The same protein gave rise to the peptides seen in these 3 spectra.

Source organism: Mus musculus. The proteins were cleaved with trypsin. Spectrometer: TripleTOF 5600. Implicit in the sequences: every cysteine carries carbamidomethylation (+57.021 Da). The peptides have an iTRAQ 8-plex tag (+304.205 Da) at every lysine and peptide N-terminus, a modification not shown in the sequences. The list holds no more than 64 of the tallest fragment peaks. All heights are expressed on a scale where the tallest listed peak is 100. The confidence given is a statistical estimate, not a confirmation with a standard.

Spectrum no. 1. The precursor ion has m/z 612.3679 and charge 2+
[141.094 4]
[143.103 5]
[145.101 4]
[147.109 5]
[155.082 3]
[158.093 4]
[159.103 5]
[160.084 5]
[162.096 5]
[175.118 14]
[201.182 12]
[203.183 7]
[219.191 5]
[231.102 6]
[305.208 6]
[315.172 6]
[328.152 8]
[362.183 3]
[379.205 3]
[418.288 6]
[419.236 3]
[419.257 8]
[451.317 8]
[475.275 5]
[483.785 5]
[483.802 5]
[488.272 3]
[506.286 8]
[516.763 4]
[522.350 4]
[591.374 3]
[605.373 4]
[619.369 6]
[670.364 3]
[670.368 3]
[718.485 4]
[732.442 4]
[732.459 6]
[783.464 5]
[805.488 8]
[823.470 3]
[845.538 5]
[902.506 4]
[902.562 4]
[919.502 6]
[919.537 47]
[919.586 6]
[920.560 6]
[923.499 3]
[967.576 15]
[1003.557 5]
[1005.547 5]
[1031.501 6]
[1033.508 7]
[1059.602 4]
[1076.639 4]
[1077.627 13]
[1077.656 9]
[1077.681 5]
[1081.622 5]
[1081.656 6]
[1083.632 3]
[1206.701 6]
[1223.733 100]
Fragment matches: y1-NH3 158.093 | y1 175.118 | y3-NH3 362.183 | y3 379.205 | b1 419.257 | b2-H2O 488.272 | b2 506.286 | a3 591.374 | y5 605.373 | b3 619.369 | b4 732.459 | y7 805.488 | b5 845.538 | b6 902.562 | p 1223.733
Candidate: NSLILGFR, confident, 99%

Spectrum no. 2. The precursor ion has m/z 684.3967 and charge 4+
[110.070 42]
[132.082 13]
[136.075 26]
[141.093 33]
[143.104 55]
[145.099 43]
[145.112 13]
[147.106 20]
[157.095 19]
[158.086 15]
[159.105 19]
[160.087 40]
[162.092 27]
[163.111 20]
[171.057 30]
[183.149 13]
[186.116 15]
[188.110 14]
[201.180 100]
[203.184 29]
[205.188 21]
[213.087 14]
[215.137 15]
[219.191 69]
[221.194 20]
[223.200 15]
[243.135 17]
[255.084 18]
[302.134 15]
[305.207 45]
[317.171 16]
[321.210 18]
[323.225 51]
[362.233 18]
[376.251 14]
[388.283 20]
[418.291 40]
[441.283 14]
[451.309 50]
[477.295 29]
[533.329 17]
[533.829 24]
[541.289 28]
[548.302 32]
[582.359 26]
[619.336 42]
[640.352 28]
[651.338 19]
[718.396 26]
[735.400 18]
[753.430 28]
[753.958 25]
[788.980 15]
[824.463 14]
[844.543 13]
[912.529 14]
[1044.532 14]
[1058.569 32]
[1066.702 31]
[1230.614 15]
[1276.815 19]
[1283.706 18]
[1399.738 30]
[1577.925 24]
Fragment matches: imm H 110.070 | internal-TEA 302.134 | b3(2+) 477.295 | b4(2+) 533.829 | y5 541.289 | b5(2+) 582.359 | y6 640.352 | y7 753.430 | b8(2+) 753.958 | y8 824.463 | b11(2+) 912.529 | y10 1058.569 | b6 1276.815 | b9 1577.925
Candidate: TKDLPITEAVFSALVTGHAR, confident, 99%

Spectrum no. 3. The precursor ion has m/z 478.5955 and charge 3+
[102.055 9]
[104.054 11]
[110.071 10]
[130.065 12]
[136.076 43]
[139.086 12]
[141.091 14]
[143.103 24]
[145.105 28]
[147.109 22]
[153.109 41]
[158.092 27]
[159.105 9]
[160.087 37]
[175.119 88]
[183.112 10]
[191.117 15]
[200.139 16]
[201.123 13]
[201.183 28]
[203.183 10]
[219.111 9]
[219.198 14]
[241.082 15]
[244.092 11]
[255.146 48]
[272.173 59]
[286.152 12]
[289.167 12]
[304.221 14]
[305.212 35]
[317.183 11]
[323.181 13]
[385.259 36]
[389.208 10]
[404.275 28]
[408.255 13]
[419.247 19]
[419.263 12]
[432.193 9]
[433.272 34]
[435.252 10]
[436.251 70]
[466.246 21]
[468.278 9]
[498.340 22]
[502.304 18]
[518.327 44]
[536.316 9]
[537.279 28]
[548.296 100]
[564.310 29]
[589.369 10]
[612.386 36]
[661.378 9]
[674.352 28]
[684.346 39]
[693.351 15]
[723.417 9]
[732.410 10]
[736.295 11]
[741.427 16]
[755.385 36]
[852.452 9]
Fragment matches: imm E 102.055 | imm M 104.054 | y1-NH3 158.092 | y1 175.119 | y2-NH3 255.146 | y2 272.173 | cleaved tag 305.212 | y3 385.259 | a1 408.255 | b1 436.251 | y4 498.340 | a2 536.316 | b2 564.310 | y5 612.386 | b3 693.351 | y6-H2O 723.417 | y6 741.427 | y7-H2O 852.452
Candidate: MQEENIIPR, confident, 99%

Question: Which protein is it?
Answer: Leucine-rich PPR motif-containing protein, mitochondrial (Lrpprc, Q6PB66).

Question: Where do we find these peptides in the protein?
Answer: TKDLPITEAVFSALVTGHAR (224-243), NSLILGFR (541-548), MQEENIIPR (980-988).

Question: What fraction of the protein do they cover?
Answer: The sequence coverage is 37 of 1392 residues, equal to 3%.